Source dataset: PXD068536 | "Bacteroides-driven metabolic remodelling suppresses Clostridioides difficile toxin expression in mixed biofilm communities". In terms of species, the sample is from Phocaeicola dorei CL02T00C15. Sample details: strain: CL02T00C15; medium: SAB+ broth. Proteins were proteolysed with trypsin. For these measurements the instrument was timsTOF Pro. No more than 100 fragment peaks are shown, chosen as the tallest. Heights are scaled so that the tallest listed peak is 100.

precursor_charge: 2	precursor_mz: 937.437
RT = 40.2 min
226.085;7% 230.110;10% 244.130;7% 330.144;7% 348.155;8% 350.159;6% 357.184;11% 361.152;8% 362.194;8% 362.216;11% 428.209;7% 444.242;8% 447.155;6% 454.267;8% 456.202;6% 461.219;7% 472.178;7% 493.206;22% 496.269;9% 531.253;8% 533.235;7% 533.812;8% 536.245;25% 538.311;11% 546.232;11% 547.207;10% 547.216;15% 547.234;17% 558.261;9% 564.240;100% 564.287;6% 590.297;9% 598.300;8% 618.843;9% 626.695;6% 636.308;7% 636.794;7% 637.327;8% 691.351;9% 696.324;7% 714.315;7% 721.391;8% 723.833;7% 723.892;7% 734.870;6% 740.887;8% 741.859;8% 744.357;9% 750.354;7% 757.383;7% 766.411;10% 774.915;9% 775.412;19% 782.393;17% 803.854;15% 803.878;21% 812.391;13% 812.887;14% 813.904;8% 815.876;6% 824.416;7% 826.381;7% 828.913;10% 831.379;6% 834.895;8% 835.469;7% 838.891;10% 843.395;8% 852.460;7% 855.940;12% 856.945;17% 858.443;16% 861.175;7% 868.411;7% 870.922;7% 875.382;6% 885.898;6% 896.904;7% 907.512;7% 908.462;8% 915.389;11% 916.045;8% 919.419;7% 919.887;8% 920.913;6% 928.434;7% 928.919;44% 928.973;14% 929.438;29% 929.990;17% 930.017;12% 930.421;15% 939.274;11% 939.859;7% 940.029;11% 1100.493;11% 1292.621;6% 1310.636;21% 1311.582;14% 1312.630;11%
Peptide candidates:
- YSQNAPLTMYDEVNTK | 0.90
Modified residues: none | Matched intensity: 31% | Observed mass: 1872.859 Da
Peak labels: 564.240 [b5], 928.919 [precursor-NH3++], 536.245 [a5], 493.206 [b4], 803.878 [y14-NH3++], 1310.636 [y11], 547.216 [b5-NH3], 812.887 [y14++ isotope], 812.391 [y14++], 546.232 [b5-H2O], 1100.493 [y9], 691.351 [y12++], 444.242 [y4-NH3], 361.152 [b3-H2O], 868.411 [y7], 330.144 [int SQN], 928.434 [precursor-H2O++], 1292.621 [y11-H2O]